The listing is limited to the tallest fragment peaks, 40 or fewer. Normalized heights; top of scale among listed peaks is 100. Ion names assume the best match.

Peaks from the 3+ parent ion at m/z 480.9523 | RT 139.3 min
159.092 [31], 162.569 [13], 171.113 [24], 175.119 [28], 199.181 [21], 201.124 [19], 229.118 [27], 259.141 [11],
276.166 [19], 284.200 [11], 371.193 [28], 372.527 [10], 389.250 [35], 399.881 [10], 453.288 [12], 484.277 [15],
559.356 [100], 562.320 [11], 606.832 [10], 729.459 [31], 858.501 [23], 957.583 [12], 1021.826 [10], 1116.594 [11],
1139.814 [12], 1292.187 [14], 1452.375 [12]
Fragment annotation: 171.113 = internal-GL | 175.119 = y1 | 201.124 = internal-LD-CO | 229.118 = internal-LD | 259.141 = y2-NH3 | 276.166 = y2 | 371.193 = b4 | 389.250 = y3 | 484.277 = b5 | 559.356 = y5 | 729.459 = y7 | 858.501 = y8 | 957.583 = y9
Peptide matches: {"AALDIVEGLGLITR": "99%"}
Monoisotopic mass: 1439.8348 Da | Precursor error: +0.2 ppm | Source protein: Transcriptional regulator, GntR family (Rmet_5470, Q1LBZ7) | Species: Cupriavidus metallidurans | Neutral mass: 1439.835 Da

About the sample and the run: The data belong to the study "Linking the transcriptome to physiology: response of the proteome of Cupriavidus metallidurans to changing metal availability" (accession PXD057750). This one is from Cupriavidus metallidurans CH34. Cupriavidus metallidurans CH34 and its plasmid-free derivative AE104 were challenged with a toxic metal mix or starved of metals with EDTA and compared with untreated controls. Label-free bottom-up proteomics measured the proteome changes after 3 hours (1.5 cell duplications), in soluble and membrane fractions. The sample: medium: Tris-buffered mineral salt medium with sodium gluconate. Digestion protease: trypsin. Peptides were fragmented with HCD and the spectra were recorded on Orbitrap Exploris 480.